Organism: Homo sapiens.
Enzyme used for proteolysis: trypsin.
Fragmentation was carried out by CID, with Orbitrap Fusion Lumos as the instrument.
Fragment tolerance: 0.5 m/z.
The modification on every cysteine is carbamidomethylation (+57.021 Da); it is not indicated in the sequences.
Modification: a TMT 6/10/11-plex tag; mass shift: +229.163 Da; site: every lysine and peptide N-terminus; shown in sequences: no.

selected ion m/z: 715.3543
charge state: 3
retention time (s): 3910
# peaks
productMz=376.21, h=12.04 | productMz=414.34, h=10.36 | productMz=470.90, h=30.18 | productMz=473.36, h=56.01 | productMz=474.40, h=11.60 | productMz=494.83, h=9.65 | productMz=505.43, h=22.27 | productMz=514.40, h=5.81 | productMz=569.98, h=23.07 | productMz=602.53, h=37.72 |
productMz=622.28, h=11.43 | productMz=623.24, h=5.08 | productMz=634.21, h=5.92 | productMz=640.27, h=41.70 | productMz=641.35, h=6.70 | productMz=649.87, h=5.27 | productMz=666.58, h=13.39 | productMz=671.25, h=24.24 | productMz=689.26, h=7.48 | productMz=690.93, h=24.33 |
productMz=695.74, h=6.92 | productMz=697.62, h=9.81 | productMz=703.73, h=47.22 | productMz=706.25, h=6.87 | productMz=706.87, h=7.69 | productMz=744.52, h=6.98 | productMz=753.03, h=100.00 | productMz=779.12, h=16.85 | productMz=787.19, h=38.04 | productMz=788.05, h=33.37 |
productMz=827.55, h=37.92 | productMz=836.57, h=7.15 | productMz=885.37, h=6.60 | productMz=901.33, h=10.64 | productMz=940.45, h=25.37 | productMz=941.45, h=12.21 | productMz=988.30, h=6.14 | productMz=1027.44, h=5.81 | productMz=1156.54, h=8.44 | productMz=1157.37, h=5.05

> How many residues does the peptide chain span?
Length: 14 residues.

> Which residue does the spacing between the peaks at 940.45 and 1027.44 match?
gap=86.99; residue=serine (S); residue mass=87.03

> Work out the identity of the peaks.
376.21 y(1) | 473.36 y(2) | 640.27 y(3) | 787.19 y(4) | 901.33 y(5) | 988.30 y(6) | 494.83 y(6)^2 | 414.34 b(5)^2 | 940.45 b(6) | 470.90 b(6)^2 | 1027.44 b(7) | 514.40 b(7)^2 | 1156.54 b(8) | 753.03 b(11)^2 | 689.26 y(4)-H3PO4 | 505.43 b(7)-H2O^2 | 569.98 b(8)-H2O^2 | 602.53 y(8)^2 or b(3) | 622.28 b(9)^2 or y(3)-H2O | 827.55 b(5) or b(12)-H2O^2 | 474.40 y(2)+i | 641.35 y(3)+i | 941.45 b(6)+i | 1157.37 b(8)+i

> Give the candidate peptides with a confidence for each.
* WADPQISESNFS[Phospho]PK: very strong

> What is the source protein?
ADP-ribose pyrophosphatase, mitochondrial (NUDT9, Q9BW91), residues 110 to 123.

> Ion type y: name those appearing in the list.
y1, y2, y3, y4, y5 and y6.

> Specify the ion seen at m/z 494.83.
m/z 494.83 represents y(6)^2, namely the last 6 residues (SNFSPK), charge 2+.

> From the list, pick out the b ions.
b5, b6, b7, b8 and b11.